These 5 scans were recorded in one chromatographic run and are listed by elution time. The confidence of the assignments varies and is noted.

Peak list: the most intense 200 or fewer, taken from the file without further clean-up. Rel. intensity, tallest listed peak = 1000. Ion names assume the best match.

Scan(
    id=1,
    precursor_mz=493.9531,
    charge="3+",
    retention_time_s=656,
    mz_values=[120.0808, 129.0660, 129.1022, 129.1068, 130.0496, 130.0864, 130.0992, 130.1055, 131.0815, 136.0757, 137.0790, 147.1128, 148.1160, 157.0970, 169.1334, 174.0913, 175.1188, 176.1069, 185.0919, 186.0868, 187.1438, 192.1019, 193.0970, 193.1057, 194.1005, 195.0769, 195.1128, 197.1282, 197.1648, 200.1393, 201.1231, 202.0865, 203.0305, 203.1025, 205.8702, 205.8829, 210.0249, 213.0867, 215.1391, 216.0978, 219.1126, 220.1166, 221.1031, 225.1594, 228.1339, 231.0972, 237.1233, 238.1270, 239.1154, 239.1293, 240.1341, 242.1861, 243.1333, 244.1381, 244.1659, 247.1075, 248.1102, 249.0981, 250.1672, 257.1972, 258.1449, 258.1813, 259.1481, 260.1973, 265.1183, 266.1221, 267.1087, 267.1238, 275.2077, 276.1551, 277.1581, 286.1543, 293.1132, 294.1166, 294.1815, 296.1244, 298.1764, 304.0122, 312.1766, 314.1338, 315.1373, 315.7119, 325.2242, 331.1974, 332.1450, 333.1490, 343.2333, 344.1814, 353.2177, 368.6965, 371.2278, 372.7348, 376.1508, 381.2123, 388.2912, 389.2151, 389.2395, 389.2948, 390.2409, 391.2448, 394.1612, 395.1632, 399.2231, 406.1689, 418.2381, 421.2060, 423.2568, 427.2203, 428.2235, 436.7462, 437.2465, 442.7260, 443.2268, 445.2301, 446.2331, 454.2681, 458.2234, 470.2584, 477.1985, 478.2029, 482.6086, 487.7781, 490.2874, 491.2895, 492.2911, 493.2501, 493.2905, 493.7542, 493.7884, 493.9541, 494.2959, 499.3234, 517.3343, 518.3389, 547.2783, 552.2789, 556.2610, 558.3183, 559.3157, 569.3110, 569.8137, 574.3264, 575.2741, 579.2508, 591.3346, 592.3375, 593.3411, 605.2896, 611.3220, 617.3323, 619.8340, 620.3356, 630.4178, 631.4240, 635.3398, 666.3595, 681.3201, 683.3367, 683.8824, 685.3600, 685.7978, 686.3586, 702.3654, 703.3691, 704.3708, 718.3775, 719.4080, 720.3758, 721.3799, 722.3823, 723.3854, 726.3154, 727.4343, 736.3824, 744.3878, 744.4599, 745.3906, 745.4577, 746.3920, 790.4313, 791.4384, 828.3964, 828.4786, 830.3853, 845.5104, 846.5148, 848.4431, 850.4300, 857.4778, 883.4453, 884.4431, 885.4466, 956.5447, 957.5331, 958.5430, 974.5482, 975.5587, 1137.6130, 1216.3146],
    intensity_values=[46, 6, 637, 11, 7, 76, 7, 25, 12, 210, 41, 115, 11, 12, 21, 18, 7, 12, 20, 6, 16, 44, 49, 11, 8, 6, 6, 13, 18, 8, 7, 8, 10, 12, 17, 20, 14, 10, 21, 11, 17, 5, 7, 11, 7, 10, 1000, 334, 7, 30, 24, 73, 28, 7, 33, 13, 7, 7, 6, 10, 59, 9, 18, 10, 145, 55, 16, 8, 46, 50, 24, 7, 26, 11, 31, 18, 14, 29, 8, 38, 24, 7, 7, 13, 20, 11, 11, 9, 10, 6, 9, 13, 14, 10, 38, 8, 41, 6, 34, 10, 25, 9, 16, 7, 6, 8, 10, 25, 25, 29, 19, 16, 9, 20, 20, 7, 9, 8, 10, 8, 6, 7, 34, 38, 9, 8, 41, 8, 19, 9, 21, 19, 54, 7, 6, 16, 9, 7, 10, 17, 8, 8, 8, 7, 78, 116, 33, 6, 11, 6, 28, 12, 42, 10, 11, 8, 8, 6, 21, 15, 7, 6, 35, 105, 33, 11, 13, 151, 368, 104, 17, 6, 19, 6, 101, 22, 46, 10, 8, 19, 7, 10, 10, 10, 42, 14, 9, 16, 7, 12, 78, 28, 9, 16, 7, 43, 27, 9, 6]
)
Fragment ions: y1-H2O+ at 129.1022, immonium Y at 136.0757, y1+ at 147.1128, y1-NH3+ at 130.0864, b2+ at 242.1861, y4+ at 517.3343, y2+ at 275.2077, y8+ at 974.5482, y7+ at 845.5104, y5+ at 630.4178, immonium Y iso1 at 137.0790, y3+ at 388.2912, y10++ at 619.8340, y8+ iso1 at 975.5587, y6+ at 744.4599, y11++ at 683.8824, y4-H2O+ at 499.3234, y6-NH3+ at 727.4343, y9++ at 569.3110, b7+ at 850.4300, y8-NH3+ at 957.5331, y7+ iso1 at 846.5148, y6++ at 372.7348, y10++ iso1 at 620.3356, b6-H2O+ at 718.3775, b5+ at 635.3398, b2-NH3+ at 225.1594, y10-NH3++ at 611.3220, y1+ iso1 at 148.1160, b3+ at 343.2333, y5+ iso1 at 631.4240, y2-H2O+ at 257.1972, y6+ iso1 at 745.4577, y7-NH3+ at 828.4786, y7++ at 423.2568, y8-H2O+ at 956.5447, y9+ at 1137.6130, y2-NH3+ at 258.1813, p+++ at 493.9541, y9++ iso1 at 569.8137, y4+ iso1 at 518.3389, y5++ at 315.7119, y8-NH3+ iso1 at 958.5430, b3-H2O+ at 325.2242, y8++ at 487.7781, b6++ at 368.6965, y4-H2O++ at 250.1672, y3+ iso1 at 389.2948, b5-H2O+ at 617.3323, b6+ at 736.3824
Potential peptides:
- LKTYETNLEIKK - 0.99

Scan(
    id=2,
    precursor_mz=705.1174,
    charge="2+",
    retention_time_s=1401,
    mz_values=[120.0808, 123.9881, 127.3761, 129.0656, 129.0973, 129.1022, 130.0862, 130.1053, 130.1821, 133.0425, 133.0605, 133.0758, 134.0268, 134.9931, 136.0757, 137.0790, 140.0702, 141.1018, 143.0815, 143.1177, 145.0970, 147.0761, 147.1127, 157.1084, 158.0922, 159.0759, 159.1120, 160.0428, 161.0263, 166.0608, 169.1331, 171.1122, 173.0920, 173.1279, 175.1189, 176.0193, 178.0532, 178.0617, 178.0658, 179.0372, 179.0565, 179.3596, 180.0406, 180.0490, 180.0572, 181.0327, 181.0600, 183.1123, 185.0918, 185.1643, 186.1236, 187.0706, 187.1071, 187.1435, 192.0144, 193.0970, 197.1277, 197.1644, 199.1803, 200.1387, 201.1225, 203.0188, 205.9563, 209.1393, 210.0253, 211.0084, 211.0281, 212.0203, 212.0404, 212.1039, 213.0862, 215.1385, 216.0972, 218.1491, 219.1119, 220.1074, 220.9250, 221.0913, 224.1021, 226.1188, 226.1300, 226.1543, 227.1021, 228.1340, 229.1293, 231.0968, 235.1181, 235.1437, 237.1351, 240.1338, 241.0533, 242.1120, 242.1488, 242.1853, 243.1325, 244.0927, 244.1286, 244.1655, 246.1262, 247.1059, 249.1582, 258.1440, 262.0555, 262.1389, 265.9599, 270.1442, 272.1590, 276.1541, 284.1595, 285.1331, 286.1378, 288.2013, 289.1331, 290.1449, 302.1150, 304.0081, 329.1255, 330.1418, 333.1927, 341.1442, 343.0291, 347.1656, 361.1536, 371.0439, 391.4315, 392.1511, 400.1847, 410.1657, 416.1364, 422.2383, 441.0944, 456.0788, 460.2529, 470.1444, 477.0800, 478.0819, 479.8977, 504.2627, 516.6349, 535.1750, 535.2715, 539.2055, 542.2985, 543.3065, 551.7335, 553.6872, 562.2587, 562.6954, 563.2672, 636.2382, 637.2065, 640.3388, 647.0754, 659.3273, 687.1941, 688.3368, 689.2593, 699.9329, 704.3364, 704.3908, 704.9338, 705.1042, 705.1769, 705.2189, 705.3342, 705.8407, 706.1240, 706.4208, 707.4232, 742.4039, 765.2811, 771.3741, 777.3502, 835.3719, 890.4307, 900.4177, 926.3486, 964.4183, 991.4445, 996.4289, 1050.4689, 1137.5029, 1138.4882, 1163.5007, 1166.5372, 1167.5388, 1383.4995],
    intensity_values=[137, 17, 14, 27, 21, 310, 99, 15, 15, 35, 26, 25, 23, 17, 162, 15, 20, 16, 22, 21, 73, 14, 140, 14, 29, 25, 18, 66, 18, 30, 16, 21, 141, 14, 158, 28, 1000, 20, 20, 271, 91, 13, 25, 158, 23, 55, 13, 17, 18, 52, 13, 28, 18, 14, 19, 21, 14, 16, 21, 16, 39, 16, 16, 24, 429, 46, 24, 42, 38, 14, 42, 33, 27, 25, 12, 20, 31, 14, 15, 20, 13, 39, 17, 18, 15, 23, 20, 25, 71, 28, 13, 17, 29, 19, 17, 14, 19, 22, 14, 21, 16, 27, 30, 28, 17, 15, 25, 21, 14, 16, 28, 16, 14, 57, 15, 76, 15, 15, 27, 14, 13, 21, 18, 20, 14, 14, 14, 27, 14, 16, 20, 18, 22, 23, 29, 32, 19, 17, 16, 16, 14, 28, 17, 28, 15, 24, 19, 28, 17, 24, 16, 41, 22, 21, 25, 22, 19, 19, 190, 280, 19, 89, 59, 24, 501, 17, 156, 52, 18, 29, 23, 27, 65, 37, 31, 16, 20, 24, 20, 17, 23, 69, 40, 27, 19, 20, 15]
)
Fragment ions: no assignments
Potential peptides: unidentified
Some peaks fit a peptide that may have been co-isolated: TAVSC(cam)LSQNDWK (2+), giving y1+ at 147.1127, b2+ at 173.0920, b3+ at 272.1590, y2+ at 333.1927, y4+ at 562.2587, y6+ at 777.3502, y7+ at 890.4307, y8+ at 1050.4689, y9+ at 1137.5029

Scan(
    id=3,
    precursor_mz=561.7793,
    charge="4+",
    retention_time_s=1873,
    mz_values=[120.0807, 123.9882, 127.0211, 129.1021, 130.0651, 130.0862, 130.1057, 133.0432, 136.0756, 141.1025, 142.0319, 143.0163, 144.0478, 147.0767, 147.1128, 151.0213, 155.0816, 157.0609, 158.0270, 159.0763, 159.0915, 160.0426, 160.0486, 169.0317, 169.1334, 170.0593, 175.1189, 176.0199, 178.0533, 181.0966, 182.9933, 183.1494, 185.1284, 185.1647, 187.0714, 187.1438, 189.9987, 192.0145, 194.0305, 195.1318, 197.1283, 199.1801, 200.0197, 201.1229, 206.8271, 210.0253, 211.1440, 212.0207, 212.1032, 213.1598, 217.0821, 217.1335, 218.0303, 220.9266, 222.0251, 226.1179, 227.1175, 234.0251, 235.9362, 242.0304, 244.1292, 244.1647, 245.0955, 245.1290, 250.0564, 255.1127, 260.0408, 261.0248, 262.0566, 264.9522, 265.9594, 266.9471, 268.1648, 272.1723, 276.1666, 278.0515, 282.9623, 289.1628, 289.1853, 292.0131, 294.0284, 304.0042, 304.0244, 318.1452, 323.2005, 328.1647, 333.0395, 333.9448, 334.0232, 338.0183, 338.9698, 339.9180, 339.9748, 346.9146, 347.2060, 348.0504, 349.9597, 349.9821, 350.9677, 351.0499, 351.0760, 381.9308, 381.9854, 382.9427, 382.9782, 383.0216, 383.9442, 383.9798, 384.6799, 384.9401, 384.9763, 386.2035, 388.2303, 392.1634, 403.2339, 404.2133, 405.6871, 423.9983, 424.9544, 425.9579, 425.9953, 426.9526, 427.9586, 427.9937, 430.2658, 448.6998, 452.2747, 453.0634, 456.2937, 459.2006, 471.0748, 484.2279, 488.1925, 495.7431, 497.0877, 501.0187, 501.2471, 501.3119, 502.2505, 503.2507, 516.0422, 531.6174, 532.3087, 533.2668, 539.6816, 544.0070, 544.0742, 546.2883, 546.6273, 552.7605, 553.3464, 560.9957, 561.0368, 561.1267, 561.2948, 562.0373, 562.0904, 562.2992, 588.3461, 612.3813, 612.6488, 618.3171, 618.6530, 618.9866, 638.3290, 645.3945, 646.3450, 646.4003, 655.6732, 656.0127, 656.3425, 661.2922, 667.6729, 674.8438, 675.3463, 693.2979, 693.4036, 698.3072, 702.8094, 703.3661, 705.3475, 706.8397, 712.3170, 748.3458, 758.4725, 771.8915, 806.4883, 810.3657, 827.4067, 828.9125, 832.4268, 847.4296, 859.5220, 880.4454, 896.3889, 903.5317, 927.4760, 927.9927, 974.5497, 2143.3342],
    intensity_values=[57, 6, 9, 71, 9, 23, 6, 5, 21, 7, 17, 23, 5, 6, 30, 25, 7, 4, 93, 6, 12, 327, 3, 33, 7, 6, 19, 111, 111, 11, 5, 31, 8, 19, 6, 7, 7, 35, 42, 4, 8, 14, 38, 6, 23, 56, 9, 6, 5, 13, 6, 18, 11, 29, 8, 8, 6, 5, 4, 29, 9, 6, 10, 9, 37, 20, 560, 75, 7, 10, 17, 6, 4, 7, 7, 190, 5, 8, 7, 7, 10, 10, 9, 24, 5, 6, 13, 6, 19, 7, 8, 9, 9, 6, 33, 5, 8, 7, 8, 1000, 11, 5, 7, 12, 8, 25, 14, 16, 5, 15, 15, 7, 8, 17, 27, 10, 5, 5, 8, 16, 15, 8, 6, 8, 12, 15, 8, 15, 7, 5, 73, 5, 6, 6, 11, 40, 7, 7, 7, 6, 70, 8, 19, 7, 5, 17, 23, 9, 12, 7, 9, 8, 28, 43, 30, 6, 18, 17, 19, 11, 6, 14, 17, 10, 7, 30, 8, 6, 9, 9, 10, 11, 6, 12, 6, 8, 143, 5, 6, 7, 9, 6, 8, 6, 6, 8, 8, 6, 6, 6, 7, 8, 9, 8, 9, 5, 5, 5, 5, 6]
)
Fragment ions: y1-H2O+ at 129.1021, immonium F at 120.0807, y1+ at 147.1128, y6+ at 645.3945, y1-NH3+ at 130.0862, y5+ at 532.3087, b3+ at 392.1634, y18+++ iso1 at 618.6530, y18+++ at 618.3171, y13++ at 674.8438, y8++ at 430.2658, b2-CH4SO+ at 181.0966, y4+ at 404.2133, b2+ at 245.0955, y18+++ iso2 at 618.9866, y8+ at 859.5220, y15++ at 771.8915, b13++ at 693.2979, y3+ at 289.1853, y4-H2O+ at 386.2035, y14++ at 703.3661, b6-CH4SO+ at 638.3290, y6+ iso1 at 646.4003, y7+ at 758.4725, b3-CH4SO+ at 328.1647, y2-NH3+ at 201.1229, y13++ iso1 at 675.3463, y16++ at 828.9125, y1-H2O+ iso1 at 130.1057, y9+ at 974.5497, y6++ at 323.2005, b9++ at 484.2279
Potential peptides:
- M(ox)PFPVNHGASSEDTLLKDAAK - 0.90

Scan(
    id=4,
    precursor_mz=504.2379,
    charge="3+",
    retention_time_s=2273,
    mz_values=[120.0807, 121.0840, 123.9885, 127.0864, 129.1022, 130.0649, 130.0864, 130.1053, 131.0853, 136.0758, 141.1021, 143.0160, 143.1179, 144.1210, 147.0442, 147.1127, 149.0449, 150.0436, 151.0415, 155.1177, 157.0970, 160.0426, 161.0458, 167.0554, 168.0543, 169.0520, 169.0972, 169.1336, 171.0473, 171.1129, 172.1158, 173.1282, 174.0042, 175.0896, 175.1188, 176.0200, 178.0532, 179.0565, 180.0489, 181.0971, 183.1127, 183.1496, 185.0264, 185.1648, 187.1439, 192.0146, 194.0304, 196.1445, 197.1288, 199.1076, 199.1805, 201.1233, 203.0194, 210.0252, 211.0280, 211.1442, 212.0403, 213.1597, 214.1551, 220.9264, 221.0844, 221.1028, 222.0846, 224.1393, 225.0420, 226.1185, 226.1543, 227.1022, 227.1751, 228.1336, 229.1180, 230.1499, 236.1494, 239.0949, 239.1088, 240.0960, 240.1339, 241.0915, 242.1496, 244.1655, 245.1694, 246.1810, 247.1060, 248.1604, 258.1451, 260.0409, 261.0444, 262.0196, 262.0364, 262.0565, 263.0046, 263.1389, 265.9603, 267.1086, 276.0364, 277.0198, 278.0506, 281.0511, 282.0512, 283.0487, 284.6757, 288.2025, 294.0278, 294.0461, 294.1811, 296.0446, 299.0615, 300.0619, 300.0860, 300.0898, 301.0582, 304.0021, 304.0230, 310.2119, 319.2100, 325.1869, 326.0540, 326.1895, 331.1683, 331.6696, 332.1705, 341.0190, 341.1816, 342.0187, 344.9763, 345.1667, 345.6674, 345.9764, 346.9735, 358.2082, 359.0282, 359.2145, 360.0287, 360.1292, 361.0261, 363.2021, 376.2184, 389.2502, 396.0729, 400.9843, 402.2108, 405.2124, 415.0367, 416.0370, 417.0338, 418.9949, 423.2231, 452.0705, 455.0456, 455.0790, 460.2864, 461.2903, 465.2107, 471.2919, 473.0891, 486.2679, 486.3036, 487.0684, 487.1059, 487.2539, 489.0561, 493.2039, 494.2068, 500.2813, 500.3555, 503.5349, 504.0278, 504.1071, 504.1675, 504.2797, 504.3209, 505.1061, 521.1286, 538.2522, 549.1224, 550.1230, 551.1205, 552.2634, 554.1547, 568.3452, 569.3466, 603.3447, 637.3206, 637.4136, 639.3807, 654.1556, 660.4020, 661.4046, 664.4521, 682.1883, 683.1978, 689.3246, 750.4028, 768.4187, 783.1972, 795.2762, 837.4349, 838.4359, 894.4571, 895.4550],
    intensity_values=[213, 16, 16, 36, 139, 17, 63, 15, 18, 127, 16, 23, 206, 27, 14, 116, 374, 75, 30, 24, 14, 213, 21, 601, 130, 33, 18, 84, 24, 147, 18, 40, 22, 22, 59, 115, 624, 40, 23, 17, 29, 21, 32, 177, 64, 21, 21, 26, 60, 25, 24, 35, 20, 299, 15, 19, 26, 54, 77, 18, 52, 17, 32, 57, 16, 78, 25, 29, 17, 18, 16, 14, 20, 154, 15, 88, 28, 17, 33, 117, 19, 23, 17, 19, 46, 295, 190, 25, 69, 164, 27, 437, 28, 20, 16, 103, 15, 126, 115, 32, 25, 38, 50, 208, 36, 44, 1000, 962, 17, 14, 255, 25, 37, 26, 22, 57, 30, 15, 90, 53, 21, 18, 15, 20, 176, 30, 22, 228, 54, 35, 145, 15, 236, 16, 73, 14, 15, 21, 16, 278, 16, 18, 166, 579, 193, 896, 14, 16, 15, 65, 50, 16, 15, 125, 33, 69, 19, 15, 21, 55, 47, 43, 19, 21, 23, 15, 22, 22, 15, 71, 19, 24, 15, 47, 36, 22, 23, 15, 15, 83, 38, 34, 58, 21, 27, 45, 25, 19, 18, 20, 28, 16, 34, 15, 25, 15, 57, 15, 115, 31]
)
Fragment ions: no assignments
Potential peptides: no peptide assigned

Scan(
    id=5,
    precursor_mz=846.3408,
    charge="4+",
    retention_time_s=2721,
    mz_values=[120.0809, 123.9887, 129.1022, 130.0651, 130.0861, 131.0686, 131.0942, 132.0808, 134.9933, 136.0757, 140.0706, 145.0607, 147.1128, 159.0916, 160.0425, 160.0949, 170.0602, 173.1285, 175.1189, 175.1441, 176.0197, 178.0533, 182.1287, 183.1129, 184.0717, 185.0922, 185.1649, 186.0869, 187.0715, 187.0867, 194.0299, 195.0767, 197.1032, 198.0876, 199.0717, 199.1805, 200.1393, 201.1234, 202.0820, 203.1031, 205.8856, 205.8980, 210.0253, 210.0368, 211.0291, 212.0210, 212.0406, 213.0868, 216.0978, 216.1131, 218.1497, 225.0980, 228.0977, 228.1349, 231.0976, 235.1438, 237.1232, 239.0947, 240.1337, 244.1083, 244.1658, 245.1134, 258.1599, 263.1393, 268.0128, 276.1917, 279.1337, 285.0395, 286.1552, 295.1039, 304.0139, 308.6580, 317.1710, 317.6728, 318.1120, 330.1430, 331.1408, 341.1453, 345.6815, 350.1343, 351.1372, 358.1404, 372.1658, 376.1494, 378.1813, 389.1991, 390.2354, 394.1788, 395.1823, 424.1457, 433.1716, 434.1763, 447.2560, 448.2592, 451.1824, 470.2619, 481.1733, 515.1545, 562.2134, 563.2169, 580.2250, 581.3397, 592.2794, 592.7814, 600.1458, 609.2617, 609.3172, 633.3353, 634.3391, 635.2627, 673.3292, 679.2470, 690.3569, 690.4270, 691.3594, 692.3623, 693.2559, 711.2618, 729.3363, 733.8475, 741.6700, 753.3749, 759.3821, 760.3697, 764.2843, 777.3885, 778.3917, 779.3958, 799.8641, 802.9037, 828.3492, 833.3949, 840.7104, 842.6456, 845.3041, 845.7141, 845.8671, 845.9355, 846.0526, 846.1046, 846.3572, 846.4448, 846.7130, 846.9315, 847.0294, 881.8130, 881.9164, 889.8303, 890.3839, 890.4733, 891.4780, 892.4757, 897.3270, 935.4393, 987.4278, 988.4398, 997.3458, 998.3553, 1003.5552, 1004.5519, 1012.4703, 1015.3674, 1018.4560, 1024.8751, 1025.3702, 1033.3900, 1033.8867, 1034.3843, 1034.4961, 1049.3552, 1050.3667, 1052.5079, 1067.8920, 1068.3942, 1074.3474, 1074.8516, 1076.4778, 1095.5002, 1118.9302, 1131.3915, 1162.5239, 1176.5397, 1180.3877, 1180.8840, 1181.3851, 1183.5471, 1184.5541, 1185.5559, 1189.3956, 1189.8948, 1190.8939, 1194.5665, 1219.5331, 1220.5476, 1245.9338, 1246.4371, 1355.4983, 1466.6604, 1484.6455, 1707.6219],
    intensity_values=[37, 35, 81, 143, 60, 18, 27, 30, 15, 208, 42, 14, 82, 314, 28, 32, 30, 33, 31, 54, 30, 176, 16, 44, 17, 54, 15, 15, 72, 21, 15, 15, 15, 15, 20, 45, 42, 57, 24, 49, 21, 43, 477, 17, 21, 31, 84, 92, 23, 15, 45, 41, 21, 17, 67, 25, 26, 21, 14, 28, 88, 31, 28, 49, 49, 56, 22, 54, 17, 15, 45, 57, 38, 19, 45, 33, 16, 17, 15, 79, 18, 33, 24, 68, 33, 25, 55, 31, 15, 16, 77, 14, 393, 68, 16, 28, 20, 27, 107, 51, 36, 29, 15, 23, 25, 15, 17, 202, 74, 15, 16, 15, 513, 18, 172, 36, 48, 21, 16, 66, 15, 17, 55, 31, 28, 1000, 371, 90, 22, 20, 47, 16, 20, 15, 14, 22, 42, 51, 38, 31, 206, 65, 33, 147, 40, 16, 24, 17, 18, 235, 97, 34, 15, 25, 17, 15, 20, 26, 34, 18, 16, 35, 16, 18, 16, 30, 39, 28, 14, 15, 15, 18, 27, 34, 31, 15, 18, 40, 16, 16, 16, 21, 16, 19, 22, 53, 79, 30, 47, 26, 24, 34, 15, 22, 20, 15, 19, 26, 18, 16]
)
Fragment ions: no assignments
Potential peptides: unassigned

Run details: Sample organism: Homo sapiens. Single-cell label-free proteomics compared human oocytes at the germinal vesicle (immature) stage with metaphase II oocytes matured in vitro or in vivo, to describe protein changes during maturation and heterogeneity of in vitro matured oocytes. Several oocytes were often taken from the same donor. Recorded for this sample: material: oocyte (single cell); time: germinal vesicle stage; treatment: none (immature). Enzyme used for proteolysis: trypsin. Tandem mass spectra were obtained on Q Exactive HF by means of HCD fragmentation.